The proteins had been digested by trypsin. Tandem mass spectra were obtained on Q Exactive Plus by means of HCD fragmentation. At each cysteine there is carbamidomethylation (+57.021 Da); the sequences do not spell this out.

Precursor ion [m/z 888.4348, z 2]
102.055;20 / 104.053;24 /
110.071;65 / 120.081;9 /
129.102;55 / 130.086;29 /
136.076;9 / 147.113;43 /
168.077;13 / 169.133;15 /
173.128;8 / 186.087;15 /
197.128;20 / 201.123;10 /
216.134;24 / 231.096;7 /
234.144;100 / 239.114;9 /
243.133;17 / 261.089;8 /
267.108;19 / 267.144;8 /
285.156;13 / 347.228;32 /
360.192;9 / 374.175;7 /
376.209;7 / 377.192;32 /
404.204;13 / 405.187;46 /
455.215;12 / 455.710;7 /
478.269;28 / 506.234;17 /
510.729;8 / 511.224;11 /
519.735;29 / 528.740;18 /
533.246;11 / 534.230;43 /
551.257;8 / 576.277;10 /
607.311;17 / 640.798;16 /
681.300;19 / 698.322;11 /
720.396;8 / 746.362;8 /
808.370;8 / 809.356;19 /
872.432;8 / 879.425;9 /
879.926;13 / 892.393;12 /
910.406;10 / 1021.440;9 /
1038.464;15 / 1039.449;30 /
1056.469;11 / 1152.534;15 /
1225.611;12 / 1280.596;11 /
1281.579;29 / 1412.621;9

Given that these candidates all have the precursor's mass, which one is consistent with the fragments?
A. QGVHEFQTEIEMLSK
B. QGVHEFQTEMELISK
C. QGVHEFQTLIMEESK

(A)
Matched b and y ions stand at 14 for A, 12 for B and 8 for C.

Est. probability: 0.99
Fragment ions:
147.113,y1
234.144,y2
347.228,y3
478.269,y4
607.311,y5
720.396,y6
1225.611,y10
746.362,y12++
186.087,b2
285.156,b3
551.257,b5
698.322,b6
1056.469,b9
528.740,b9++
129.102,y1-H2O
130.086,y1-NH3
216.134,y2-H2O
168.077,b2-H2O
267.144,b3-H2O
404.204,b4-H2O
405.187,b4-NH3
533.246,b5-H2O
534.230,b5-NH3
681.300,b6-NH3
808.370,b7-H2O
809.356,b7-NH3
910.406,b8-NH3
455.215,b8-H2O++
455.710,b8-NH3++
1038.464,b9-H2O
1039.449,b9-NH3
519.735,b9-H2O++
1152.534,b10-NH3
576.277,b10-H2O++
1280.596,b11-H2O
1281.579,b11-NH3
640.798,b11-H2O++
1412.621,b12-NH3
879.425,precursor-H2O++
879.926,precursor-NH3++
173.128,int(LS-CO)
201.123,int(LS)
231.096,int(TE)
239.114,int(HE-CO)
243.133,int(EI)
261.089,int(EM)
267.108,int(HE)
374.175,int(IEM)
102.055,imm E
104.053,imm M
110.071,imm H
120.081,imm F